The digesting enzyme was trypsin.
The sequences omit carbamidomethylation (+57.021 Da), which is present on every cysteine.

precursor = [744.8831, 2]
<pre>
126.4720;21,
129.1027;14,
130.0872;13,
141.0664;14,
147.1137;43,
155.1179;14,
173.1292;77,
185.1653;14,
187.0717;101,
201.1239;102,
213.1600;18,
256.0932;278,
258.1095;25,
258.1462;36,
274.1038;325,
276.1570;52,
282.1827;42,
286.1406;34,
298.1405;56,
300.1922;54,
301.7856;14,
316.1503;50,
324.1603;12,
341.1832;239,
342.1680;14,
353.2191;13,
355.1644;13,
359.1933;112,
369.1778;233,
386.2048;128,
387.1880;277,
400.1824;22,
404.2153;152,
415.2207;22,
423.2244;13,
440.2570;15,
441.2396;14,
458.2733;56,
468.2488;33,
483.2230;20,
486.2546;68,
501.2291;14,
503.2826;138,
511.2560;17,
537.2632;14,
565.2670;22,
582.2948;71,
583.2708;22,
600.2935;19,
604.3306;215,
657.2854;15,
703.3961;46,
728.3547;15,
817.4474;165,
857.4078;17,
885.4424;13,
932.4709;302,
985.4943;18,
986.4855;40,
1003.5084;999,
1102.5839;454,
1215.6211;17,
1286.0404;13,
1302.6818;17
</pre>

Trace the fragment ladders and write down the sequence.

Taking the precursor at m/z 744.8831 with its charge of 2+, we get a neutral mass of 1487.752 Da.

y series | from C-terminus | start H2O + H+ (19.018):
y1 147.1137: +128.0959 = K
y2 276.1570: +129.0433 = E
y3 404.2153: +128.0583 = Q
y4 503.2826: +99.0673 = V
y5 604.3306: +101.0480 = T
y6 703.3961: +99.0655 = V
y7 817.4474: +114.0513 = N
y8 932.4709: +115.0235 = D
y9 1003.5084: +71.0375 = A
y10 1102.5839: +99.0755 = V
y12 1302.6818: +200.0979 = a gap (could be A + E, or L/I + S, or T + V, in either order)
Final y -> MH+: 186.08 = a gap (could be W, or A + D, or E + G, in either order)

b series, N-terminal residue first, counted from a proton (1.007):
b ion 187.0717: +186.0644 = a gap (could be W, or A + D, or E + G, in either order)
b ion 274.1038: +87.0321 = S
b ion 387.1880: +113.0842 = L/I
b ion 486.2546: +99.0666 = V
b ion 885.4424: +399.1878 = a gap (residues unknown)
b ion 986.4855: +101.0431 = T

Combined: [186.0644 Da]SLVADNVTVQEK. These steps give only the mass of each gap. L is written for L/I.

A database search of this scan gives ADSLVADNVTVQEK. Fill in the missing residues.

186.0644 = AD (calculated 186.064)
The whole peptide comes to 1487.747 Da, against 1487.752 measured.

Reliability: 99%
What each peak is:
| m/z | ion |
|---|---|
| 147.1137 | y1 |
| 276.1570 | y2 |
| 404.2153 | y3 |
| 503.2826 | y4 |
| 604.3306 | y5 |
| 703.3961 | y6 |
| 817.4474 | y7 |
| 932.4709 | y8 |
| 1003.5084 | y9 |
| 1102.5839 | y10 |
| 1302.6818 | y12 |
| 187.0717 | b2 |
| 274.1038 | b3 |
| 387.1880 | b4 |
| 486.2546 | b5 |
| 885.4424 | b9 |
| 986.4855 | b10 |
| 129.1027 | y1-H2O |
| 130.0872 | y1-NH3 |
| 258.1462 | y2-H2O |
| 386.2048 | y3-H2O |
| 985.4943 | y9-H2O |
| 256.0932 | b3-H2O |
| 369.1778 | b4-H2O |
| 468.2488 | b5-H2O |
| 359.1933 | a4 |
| 173.1292 | int(SL-CO) |
| 185.1653 | int(LV-CO) |
| 201.1239 | int(SL) |
| 213.1600 | int(LV) |
| 258.1095 | int(QE) |
| 282.1827 | int(SLV-H2O) |
| 286.1406 | int(VAD) |
| 298.1405 | int(DSL-H2O) |
| 300.1922 | int(SLV) |
| 316.1503 | int(DSL) |
| 400.1824 | int(VADN) |
| 415.2207 | int(DSLV) |